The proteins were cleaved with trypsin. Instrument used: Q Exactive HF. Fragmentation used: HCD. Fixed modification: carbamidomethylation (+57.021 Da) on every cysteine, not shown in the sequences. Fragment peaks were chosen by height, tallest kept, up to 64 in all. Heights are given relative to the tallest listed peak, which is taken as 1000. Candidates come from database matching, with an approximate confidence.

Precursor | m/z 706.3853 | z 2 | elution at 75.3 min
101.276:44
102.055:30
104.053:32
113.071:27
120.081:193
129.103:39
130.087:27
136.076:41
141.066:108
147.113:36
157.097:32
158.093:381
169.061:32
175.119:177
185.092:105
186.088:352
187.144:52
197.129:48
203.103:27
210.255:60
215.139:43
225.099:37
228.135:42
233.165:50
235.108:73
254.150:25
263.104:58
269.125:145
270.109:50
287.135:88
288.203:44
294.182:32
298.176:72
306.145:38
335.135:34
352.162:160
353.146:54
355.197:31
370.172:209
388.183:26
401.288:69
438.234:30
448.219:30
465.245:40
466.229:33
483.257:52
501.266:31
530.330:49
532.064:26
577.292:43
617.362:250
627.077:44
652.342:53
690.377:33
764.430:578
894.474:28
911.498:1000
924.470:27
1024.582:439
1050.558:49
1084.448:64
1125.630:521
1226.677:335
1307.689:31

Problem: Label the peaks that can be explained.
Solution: {"175.119": "y1", "288.203": "y2", "401.288": "y3", "530.330": "y4", "617.362": "y5", "764.430": "y6", "911.498": "y7", "1024.582": "y8", "1125.630": "y9", "1226.677": "y10", "186.088": "b2", "287.135": "b3", "388.183": "b4", "501.266": "b5", "894.474": "y7-NH3", "169.061": "b2-NH3", "269.125": "b3-H2O", "270.109": "b3-NH3", "370.172": "b4-H2O", "483.257": "b5-H2O", "158.093": "a2", "185.092": "TT-H2O internal", "187.144": "TL-CO internal", "197.129": "TL-H2O internal", "203.103": "TT internal", "215.139": "TL internal", "235.108": "FS internal", "102.055": "Imm-E", "120.081": "Imm-F"}

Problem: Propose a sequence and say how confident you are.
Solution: NATTLFFSELLR
Confidence in the match: 99%

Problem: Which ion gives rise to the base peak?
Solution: The m/z 911.498 peak is y7, meaning the last 7 residues (FFSELLR), charge 1+.

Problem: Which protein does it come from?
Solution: Hexosyltransferase (LOC116292916, A0A6P8HTV1, Actinia tenebrosa), residues 54 to 65; the same sequence is also encoded elsewhere (other genes: 1).

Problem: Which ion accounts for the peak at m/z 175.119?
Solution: Ion: y1. m/z: 175.119. Corresponds to the last residue (R), charge 1+.